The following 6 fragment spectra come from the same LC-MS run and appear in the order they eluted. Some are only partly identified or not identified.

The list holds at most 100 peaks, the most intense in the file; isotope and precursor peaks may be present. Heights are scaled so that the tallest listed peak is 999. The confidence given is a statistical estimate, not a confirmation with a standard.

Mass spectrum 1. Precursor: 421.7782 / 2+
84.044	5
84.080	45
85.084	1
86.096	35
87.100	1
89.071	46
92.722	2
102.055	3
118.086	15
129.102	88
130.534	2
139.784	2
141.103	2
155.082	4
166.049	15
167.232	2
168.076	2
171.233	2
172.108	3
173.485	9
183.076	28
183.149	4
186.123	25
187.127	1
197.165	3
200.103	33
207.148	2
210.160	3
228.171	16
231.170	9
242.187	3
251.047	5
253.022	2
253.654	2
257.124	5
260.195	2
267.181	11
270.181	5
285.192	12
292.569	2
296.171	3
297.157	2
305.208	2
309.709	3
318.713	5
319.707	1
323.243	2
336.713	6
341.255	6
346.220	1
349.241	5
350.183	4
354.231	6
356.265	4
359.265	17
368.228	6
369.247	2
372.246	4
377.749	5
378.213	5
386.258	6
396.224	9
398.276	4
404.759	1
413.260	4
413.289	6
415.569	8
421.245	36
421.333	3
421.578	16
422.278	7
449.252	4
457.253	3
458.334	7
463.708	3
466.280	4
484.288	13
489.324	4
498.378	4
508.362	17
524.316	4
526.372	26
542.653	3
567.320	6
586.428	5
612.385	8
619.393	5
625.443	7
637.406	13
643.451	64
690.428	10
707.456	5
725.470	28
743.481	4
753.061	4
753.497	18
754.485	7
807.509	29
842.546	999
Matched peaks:
m/z 84.04: imm(Q-NH3)
m/z 84.08: imm(K-NH3)
m/z 85.08: imm(K-NH3)+i
m/z 86.10: imm(L/I)
m/z 87.10: imm(L/I)+i
m/z 118.09: y1
m/z 172.11: a2
m/z 183.08: b2-NH3
m/z 200.10: b2
m/z 231.17: y2
m/z 257.12: b3
m/z 341.26: y3-H2O
m/z 354.23: b7-H2O^2
m/z 359.27: y3
m/z 377.75: y7-NH3^2
m/z 386.26: y7^2
m/z 413.26: precursor-NH3^2
m/z 458.33: y4
m/z 466.28: b5-H2O
m/z 484.29: b5
m/z 586.43: y5
m/z 612.39: b6
m/z 643.45: y6
m/z 707.46: b7-H2O
m/z 725.47: b7
m/z 754.49: y7-NH3
m/z 842.55: precursor
Top candidate: AQGKVKLV [0.90]
Theoretical neutral mass: 841.5385 Da
Protein's organism: Homo sapiens
Neutral mass: 841.542 Da

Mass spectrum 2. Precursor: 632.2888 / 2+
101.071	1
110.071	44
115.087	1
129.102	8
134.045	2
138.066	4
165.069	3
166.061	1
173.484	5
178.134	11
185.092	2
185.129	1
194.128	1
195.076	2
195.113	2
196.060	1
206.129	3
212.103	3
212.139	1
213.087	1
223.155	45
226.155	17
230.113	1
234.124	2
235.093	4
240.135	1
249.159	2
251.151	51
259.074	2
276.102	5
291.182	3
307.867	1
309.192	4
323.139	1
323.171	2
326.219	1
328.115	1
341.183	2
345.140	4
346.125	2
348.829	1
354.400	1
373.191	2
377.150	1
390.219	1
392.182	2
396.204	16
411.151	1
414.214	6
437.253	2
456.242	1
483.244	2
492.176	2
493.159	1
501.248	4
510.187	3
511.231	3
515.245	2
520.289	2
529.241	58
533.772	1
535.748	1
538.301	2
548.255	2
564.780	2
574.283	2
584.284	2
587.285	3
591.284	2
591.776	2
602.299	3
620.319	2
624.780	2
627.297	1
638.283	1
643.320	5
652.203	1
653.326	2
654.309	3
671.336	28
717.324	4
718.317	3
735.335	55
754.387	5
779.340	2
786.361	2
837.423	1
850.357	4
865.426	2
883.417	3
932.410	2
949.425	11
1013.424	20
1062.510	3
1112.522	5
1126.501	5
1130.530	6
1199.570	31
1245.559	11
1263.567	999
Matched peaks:
m/z 101.07: imm(Q)
m/z 110.07: imm(H)
m/z 134.05: y1
m/z 223.16: a2
m/z 235.09: y2
m/z 251.15: b2
m/z 341.18: internal DPK
m/z 345.14: y3-H2O
m/z 346.13: y3-NH3
m/z 373.19: internal PKM(ox)
m/z 377.15: internal M(ox)QT
m/z 392.18: internal LYD
m/z 396.20: b3-H2O
m/z 414.21: b3
m/z 492.18: y4-H2O
m/z 493.16: y4-NH3
m/z 501.25: a4
m/z 510.19: y4
m/z 511.23: b4-H2O
m/z 515.25: b8^2
m/z 529.24: b4
m/z 574.28: y5-CH4SO
m/z 602.30: internal PKM(ox)QT
m/z 638.28: y5
m/z 671.34: y6-CH4SO
m/z 717.32: y6-H2O
m/z 718.32: y6-NH3
m/z 735.34: y6
m/z 754.39: b6
m/z 786.36: y7-CH4SO
m/z 837.42: b7-CH4SO
m/z 850.36: y7
m/z 883.42: b7-H2O
m/z 949.43: y8-CH4SO
m/z 1013.42: y8
m/z 1062.51: y9-CH4SO
m/z 1112.52: b9-H2O
m/z 1126.50: y9
m/z 1130.53: b9
m/z 1263.57: precursor
Top candidate: HLYDPKM(ox)QTD [0.60]
Neutral mass: 1262.563 Da

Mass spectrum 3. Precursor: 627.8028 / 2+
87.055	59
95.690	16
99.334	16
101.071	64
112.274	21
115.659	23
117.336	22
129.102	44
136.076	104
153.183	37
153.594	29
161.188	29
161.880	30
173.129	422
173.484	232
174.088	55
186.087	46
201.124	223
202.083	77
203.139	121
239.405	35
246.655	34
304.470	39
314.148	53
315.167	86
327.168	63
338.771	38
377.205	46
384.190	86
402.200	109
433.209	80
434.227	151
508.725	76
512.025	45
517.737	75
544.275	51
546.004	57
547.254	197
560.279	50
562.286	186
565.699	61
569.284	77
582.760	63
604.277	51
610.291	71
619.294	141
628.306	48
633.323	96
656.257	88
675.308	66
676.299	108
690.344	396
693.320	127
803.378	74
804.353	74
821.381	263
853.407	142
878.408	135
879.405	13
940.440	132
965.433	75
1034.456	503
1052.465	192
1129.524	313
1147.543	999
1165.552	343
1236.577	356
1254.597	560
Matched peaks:
m/z 87.06: imm(N)
m/z 101.07: imm(Q)
m/z 136.08: imm(Y)
m/z 173.13: a2
m/z 174.09: internal NS-CO
m/z 186.09: internal QG
m/z 201.12: b2
m/z 202.08: internal NS
m/z 203.14: y2
m/z 314.15: internal GAQG
m/z 315.17: b3
m/z 377.21: y4
m/z 384.19: b4-H2O
m/z 402.20: b4
m/z 434.23: y5
m/z 544.28: y6-H2O
m/z 547.25: b5-H2O
m/z 562.29: y6
m/z 604.28: b6-H2O
m/z 619.29: precursor-NH3^2
m/z 633.32: y7
m/z 675.31: b7-H2O
m/z 676.30: b7-NH3
m/z 690.34: y8
m/z 693.32: b7
m/z 803.38: b8-H2O
m/z 804.35: b8-NH3
m/z 821.38: b8
m/z 853.41: y9
m/z 878.41: b9
m/z 879.41: b9+i
m/z 940.44: y10
m/z 965.43: b10
m/z 1034.46: b11-H2O
m/z 1052.47: b11
m/z 1147.54: b12-H2O
m/z 1165.55: b12
m/z 1254.60: precursor
Top candidate: SLNSYGAQGSSLA [0.99]
Theoretical neutral mass: 1253.5888 Da
Protein's organism: Homo sapiens
Neutral mass: 1253.591 Da

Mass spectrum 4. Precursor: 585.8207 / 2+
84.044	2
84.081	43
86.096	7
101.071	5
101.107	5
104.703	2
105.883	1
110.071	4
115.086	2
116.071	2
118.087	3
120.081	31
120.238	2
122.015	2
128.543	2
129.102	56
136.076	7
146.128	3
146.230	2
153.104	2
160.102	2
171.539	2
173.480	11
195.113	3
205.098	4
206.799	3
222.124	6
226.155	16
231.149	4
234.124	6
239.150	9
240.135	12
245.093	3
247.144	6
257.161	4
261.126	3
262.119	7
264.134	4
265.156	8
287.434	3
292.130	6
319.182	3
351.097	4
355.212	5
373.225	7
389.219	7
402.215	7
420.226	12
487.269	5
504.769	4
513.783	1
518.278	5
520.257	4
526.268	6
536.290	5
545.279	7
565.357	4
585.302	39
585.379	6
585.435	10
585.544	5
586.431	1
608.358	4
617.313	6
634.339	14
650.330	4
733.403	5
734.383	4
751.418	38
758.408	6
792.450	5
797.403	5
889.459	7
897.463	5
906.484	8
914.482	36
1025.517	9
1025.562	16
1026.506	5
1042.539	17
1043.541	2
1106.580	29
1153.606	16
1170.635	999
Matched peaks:
m/z 84.04: imm(Q-NH3)
m/z 84.08: imm(K-NH3)
m/z 101.07: imm(Q)
m/z 101.11: a1
m/z 118.09: y1
m/z 120.08: imm(F)
m/z 136.08: imm(Y)
m/z 239.15: b2-H2O
m/z 240.14: b2-NH3
m/z 247.14: y2-H2O
m/z 257.16: b2
m/z 265.16: y2
m/z 402.22: b3-H2O
m/z 420.23: b3
m/z 518.28: b8-H2O^2
m/z 526.27: y4
m/z 734.38: y6-NH3
m/z 751.42: y6
m/z 792.45: b6
m/z 889.46: b7-NH3
m/z 897.46: y7-NH3
m/z 906.48: b7
m/z 914.48: y7
m/z 1025.52: y8-NH3
m/z 1042.54: y8
m/z 1043.54: y8+i
m/z 1170.64: precursor
Top candidate: KQYPKFNFV [0.90]
Theoretical neutral mass: 1169.6233 Da
Neutral mass: 1169.627 Da

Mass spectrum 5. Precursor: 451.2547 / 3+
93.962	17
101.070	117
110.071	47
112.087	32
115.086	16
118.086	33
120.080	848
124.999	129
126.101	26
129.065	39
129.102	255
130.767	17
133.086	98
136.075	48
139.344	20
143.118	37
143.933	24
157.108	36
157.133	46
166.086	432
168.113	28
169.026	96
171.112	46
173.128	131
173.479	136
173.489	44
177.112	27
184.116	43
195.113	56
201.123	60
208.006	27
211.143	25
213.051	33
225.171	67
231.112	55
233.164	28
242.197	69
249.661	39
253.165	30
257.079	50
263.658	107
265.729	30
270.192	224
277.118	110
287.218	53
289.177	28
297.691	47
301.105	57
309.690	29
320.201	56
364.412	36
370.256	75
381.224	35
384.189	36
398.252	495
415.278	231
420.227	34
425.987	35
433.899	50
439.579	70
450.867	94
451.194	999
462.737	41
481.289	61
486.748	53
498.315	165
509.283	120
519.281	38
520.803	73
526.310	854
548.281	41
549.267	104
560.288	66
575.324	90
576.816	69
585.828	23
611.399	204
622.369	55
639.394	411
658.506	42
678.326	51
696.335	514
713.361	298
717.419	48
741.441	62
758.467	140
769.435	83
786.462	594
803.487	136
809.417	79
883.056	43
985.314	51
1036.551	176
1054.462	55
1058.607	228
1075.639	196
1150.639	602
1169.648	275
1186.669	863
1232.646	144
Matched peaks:
m/z 101.07: imm(Q)
m/z 112.09: imm(R-NH3)
m/z 120.08: imm(F)
m/z 166.09: y1
m/z 242.20: a2
m/z 253.17: b2-NH3
m/z 263.66: b4^2
m/z 270.19: b2
m/z 277.12: y2-NH3
m/z 320.20: b5^2
m/z 370.26: a3
m/z 381.22: b3-NH3
m/z 398.25: b3
m/z 420.23: internal FKGS
m/z 498.32: a4
m/z 509.28: b4-NH3
m/z 520.80: b9-H2O^2
m/z 526.31: b4
m/z 548.28: y5-H2O
m/z 549.27: y5-NH3
m/z 611.40: a5
m/z 622.37: b5-NH3
m/z 639.39: b5
m/z 696.34: y6-NH3
m/z 713.36: y6
m/z 758.47: a6
m/z 769.44: b6-NH3
m/z 786.46: b6
m/z 809.42: y7-NH3
m/z 1058.61: b9
m/z 1169.65: b10-NH3
m/z 1186.67: b10
Top candidate: RLQQLFKGSQF [0.99]
Theoretical neutral mass: 1350.7408 Da
Protein's organism: Homo sapiens
Neutral mass: 1350.742 Da

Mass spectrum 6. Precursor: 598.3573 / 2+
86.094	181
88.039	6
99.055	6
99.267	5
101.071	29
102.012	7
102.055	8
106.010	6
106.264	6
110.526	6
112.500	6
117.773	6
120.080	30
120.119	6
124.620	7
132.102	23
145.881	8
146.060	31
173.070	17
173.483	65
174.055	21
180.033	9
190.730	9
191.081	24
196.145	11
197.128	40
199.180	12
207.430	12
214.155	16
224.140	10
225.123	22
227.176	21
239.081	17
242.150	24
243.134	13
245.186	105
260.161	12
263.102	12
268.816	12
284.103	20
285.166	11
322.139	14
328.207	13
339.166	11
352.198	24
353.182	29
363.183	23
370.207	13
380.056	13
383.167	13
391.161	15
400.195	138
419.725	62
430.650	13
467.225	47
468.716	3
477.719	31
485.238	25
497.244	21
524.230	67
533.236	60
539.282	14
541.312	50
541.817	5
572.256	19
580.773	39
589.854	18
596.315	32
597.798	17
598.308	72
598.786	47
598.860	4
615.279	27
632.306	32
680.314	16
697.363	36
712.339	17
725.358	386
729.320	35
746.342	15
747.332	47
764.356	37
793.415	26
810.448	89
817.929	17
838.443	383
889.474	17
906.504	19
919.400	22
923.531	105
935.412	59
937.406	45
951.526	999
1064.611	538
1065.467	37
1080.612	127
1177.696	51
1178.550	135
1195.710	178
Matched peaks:
m/z 86.09: imm(L/I)
m/z 88.04: imm(D)
m/z 101.07: imm(Q)
m/z 102.06: imm(E)
m/z 132.10: y1
m/z 197.13: internal PV
m/z 225.12: internal EL-H2O
m/z 227.18: y2-H2O
m/z 243.13: internal EL
m/z 245.19: y2
m/z 285.17: b2
m/z 363.18: b6^2
m/z 383.17: b3-NH3
m/z 400.20: b3
m/z 419.73: b7^2
m/z 497.24: b4
m/z 596.32: b5
m/z 697.36: a6
m/z 725.36: b6
m/z 810.45: a7
m/z 838.44: b7
m/z 923.53: a8
m/z 951.53: b8
m/z 1064.61: b9
m/z 1195.71: precursor
Top candidate: RQDPVELLLL [0.99]
Theoretical neutral mass: 1194.6972 Da
Protein's organism: Homo sapiens
Neutral mass: 1194.700 Da

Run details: The sample under study is from Homo sapiens. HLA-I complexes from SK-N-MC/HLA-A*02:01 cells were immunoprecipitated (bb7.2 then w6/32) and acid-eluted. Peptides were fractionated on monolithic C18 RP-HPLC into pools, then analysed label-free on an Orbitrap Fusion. Sample details: run type: fraction series; strain: SK-N-MC expressing HLA-A*02:01; material: cells; health: Ewing sarcoma; treatment: untreated; extract: HLA class I peptides (bb7.2 immunoprecipitation); fraction: 3. Note that the peptides were measured with no protease digestion. Tandem mass spectra were obtained on Orbitrap Fusion.